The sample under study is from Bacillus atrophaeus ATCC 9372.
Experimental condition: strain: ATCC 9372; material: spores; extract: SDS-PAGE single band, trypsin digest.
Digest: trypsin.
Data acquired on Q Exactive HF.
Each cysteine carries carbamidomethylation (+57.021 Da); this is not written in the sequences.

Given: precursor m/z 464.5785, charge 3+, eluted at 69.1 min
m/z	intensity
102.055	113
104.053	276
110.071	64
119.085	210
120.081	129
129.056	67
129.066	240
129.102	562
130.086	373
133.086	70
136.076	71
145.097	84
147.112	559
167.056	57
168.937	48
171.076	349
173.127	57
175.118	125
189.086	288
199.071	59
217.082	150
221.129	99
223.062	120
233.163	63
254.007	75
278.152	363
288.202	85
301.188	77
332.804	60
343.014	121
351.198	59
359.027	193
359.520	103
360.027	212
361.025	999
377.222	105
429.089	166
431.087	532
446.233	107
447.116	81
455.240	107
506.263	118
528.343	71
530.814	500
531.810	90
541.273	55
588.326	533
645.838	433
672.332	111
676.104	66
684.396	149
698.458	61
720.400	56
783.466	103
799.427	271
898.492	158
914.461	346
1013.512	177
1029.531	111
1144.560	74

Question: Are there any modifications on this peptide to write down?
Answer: No, nothing to report.

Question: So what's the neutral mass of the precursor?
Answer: Result 1390.714 Da; calc: (m/z − 1.00728) × 3.

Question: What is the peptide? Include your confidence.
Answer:
#1 TDDARLTIEVMK: confident, 99%

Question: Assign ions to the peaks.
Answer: 129.102 (y1-H2O) | 147.112 (y1) | 588.326 (y10++) | 530.814 (y9++) | 645.838 (y11++) | 130.086 (y1-NH3) | 278.152 (y2) | 189.086 (a2) | 104.053 (immonium M) | 217.082 (b2) | 506.263 (y4) | 102.055 (immonium E) | 672.332 (b6) | 377.222 (y3) | 199.071 (b2-H2O) | 720.400 (y6)

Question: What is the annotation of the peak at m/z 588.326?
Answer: Identity of m/z 588.326: y10++ - the last 10 residues (DARLTIEVMK), charge 2+.

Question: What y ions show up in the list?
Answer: y1, y2, y3, y4, y6, y9, y10 and y11.

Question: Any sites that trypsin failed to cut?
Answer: Missed cleavage count: 1; located after R5.

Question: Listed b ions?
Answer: b2 and b6.